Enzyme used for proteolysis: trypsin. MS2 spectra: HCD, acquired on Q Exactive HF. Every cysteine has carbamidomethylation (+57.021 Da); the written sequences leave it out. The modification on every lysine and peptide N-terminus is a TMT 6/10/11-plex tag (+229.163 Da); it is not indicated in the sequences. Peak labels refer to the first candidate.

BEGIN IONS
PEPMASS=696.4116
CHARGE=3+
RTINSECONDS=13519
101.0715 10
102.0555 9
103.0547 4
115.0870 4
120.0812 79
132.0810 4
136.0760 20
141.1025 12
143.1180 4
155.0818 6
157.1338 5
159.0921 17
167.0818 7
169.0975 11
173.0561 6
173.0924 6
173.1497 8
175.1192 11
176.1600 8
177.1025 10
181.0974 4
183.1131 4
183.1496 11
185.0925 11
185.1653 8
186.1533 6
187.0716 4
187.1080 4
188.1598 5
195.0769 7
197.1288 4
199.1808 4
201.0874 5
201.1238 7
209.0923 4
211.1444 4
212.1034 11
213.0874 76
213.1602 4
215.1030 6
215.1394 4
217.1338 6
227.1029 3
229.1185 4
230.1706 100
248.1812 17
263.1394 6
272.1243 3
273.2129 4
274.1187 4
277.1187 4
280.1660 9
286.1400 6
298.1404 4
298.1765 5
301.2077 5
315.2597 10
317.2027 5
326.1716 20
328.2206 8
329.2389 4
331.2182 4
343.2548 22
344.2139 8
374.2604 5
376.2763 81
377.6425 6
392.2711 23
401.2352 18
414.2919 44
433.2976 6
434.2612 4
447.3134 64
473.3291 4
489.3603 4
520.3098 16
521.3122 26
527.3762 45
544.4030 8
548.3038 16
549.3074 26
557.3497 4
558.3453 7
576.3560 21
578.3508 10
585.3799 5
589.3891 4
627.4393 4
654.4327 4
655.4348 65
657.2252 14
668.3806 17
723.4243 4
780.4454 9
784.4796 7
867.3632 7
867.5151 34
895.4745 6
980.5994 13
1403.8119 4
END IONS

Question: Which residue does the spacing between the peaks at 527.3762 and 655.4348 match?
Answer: That is a gap of 128.0586, so it matches glutamine (Q) (residue mass 128.0586).

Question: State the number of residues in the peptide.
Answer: Number of residues: 15.

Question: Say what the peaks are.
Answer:
ion	m/z
imm(Q)	101.0715
imm(E)	102.0555
imm(F)	120.0812
whole tag	230.1706
int VDG	272.1243
y3-NH3^2	280.1660
a1	315.2597
int PDL	326.1716
b1	343.2548
y1	376.2763
b2	414.2919
y2	447.3134
b3	527.3762
y3-H2O	558.3453
y3	576.3560
a4	627.4393
b4	655.4348
y4	723.4243
y5	780.4454
b6	867.5151
y6	895.4745
b7	980.5994

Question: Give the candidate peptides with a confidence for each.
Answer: IAIQPDLLVDGFEAK
Est. probability: 99%